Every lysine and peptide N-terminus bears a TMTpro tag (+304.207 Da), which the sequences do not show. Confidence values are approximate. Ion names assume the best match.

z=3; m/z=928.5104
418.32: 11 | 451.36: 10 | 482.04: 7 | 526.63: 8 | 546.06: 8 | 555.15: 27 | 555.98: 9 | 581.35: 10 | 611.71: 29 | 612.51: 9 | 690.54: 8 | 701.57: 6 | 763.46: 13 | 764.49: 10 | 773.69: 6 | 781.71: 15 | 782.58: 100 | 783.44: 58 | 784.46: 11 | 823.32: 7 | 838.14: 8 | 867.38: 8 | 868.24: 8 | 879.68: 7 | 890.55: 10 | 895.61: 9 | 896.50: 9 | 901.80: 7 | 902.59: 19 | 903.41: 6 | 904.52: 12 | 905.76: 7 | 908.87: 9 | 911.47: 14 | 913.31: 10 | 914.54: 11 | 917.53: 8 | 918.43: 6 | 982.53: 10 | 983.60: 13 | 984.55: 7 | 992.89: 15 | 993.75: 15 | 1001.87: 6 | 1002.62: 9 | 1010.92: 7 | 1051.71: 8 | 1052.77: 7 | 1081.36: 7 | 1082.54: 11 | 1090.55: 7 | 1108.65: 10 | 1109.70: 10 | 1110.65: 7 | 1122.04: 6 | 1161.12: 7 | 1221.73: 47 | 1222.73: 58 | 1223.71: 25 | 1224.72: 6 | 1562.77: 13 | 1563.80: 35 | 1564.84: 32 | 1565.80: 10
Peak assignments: 451.36 [y3 +FER] | 895.61 [y7] | 982.53 [y8 +S] | 1562.77 [y14] | 902.59 [y17++ +AGI] | 1002.62 [y19++ +SL] | 418.32 [b1 +L] | 1051.71 [b8] | 1108.65 [b9 +G] | 1221.73 [b10 +I] | 901.80 [b16++] | 1001.87 [b18++ +SL] | 581.35 [y4-NH3] | 1090.55 [b9-H2O]
Hits:
1. LSSTSSLAGIPSPSLVSLPSFFER (prob. 99%)
Modified residues: only the fixed ones
Chemical formula: C120[13C]7H204N28[15N]2O39
Monoisotopic mass: 2782.5078 Da
Matched intensity: 19%
Cleavages seen: 10 of 23
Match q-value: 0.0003
Protein: Protein ECT2 (ECT2, Q9H8V3)
Protein positions: 878-901
Species: Homo sapiens
Residues whose order the peaks leave open: S2-S5, S6-L7, P11-V16, P19-F21, F22-R24

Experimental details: Derived from Homo sapiens. Sample details: strain: HEK293T; material: cultured cells; extract: AHA-labelled newly synthesized proteins, streptavidin enrichment. The protein sample was treated with trypsin for digestion. For these measurements the instrument was Orbitrap Fusion Lumos and fragmentation was done by CID. Low-resolution MS/MS; allow 0.5 m/z on fragment masses.